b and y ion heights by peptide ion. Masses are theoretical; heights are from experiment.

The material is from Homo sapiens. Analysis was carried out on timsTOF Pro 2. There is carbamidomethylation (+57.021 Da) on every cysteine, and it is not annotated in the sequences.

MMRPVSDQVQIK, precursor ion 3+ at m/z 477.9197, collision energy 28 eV
```text
409.188, 380 = b7^2;
487.324, 447 = y4;
516.242, 397 = b4;
585.336, 659 = y10^2;
615.311, 353 = b5;
615.382, 478 = y5;
650.856, 717 = y11^2;
702.343, 262 = b6;
730.409, 336 = y6;
817.370, 999 = b7;
817.441, 235 = y7;
945.428, 262 = b8
```

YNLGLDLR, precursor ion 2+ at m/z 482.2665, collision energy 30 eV
```text
278.114, 163 = b2;
288.203, 628 = y2;
403.230, 203 = y3;
448.219, 220 = b4;
516.314, 470 = y4;
573.336, 999 = y5;
686.420, 530 = y6;
800.462, 357 = y7
```

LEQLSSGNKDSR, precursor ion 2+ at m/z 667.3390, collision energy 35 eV
```text
262.151, 493 = y2;
371.193, 763 = b3;
658.341, 544 = b6;
676.337, 587 = y6;
763.369, 352 = y7;
850.401, 999 = y8;
963.485, 489 = y9;
1072.527, 360 = b10;
1091.544, 382 = y10
```

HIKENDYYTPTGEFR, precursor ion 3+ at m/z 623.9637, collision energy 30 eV
```text
322.187, 511 = y2;
353.680, 899 = y6^2;
369.182, 625 = b6^2;
404.203, 999 = y7^2;
450.714, 649 = b7^2;
508.251, 450 = y4;
532.246, 616 = b8^2;
582.770, 819 = b9^2;
609.299, 563 = y5;
622.331, 331 = b5;
706.352, 871 = y6;
737.358, 544 = b6;
807.400, 729 = y7;
810.370, 455 = y13^2;
900.421, 459 = b7;
970.463, 426 = y8;
1063.484, 436 = b8;
1164.532, 260 = b9
```

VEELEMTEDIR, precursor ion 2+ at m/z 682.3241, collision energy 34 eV
```text
229.118, 432 = b2;
288.203, 863 = y2;
358.161, 925 = b3;
471.245, 783 = b4;
532.273, 666 = y4;
600.288, 469 = b5;
633.320, 413 = y5;
731.328, 629 = b6;
764.361, 672 = y6;
893.403, 808 = y7;
1006.487, 999 = y8;
1135.530, 364 = y9
```

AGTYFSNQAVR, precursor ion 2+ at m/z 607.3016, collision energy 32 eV
```text
345.224, 160 = y3;
393.177, 277 = b4;
473.283, 242 = y4;
540.245, 418 = b5;
587.326, 282 = y5;
627.277, 64 = b6;
674.358, 999 = y6;
821.426, 365 = y7;
940.416, 240 = b9;
984.490, 232 = y8;
1085.537, 261 = y9
```